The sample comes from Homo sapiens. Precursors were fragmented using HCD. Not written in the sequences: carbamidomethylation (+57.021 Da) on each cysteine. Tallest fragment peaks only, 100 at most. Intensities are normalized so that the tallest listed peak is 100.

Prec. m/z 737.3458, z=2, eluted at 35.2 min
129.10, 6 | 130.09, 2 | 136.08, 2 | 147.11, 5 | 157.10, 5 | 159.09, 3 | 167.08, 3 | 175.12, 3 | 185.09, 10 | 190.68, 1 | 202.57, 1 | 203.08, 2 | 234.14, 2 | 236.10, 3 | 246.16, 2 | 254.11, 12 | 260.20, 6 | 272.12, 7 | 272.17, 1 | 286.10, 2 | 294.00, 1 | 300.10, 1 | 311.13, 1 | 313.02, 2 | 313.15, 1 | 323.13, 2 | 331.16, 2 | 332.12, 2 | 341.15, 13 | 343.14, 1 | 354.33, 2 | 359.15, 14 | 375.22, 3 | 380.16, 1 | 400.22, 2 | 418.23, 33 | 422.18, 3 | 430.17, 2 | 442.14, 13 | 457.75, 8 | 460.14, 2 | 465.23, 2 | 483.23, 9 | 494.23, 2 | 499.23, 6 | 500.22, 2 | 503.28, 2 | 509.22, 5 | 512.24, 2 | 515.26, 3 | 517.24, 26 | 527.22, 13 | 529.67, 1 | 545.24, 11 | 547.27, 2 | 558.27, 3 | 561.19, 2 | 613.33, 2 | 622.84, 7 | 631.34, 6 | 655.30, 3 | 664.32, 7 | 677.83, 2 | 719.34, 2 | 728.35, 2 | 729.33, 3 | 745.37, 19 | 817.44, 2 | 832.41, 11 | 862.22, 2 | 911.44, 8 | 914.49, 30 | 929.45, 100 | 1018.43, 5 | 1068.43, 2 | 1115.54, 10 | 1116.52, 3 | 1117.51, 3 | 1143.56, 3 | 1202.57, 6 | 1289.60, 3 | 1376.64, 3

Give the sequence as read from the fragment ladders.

The precursor ion at m/z 737.3458 carries charge 2+, so its neutral mass is 1472.677 Da.

y ladder from the C-terminus, baseline water + proton = 19.018:
y1 147.11: +128.09 = K
y2 234.14: +87.03 = S
y4 418.23: +184.09 = a gap that may be P + S (this step gives no order)
y5 547.27: +129.04 = E
y7 745.37: +198.10 = a gap that may be P + T (this step gives no order)
y8 832.41: +87.04 = S
y9 929.45: +97.04 = P
y10 1115.54: +186.09 = W
y11 1202.57: +87.03 = S
y12 1289.60: +87.03 = S
y13 1376.64: +87.04 = S
Step from the final y ion to the whole peptide (MH+): 97.04 = P

b ions in order from the N-terminus, measured from a proton (1.007):
b2 185.09: +184.08 = a gap that may be P + S (this step gives no order)
b3 272.12: +87.03 = S
b4 359.15: +87.03 = S
b5 545.24: +186.09 = W

Combined: PSSSWPS[198.10 Da]E[184.09 Da]SK. These steps give only the mass of each gap.

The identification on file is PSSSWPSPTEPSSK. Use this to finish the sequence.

PT weighs 198.100, for the gap of 198.10.
PS weighs 184.085, for the gap of 184.09.
The whole peptide comes to 1472.678 Da, against 1472.677 measured.

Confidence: 0.99
Assignments:
929.45,y9
418.23,y4
517.24,a5
745.37,y7
359.15,b4
341.15,b4-H2O
527.22,b5-H2O
254.11,b3-H2O
545.24,b5
832.41,y8
1115.54,y10
185.09,b2
911.44,y9-H2O
272.12,b3
129.10,y1-H2O
1202.57,y11
147.11,y1
157.10,a2
558.27,y10++
159.09,immonium W
167.08,b2-H2O
1376.64,y13
1289.60,y12
512.24,int PSPTE
331.16,a4
465.23,y9++
234.14,y2
547.27,y5
130.09,y1-NH3
400.22,y4-H2O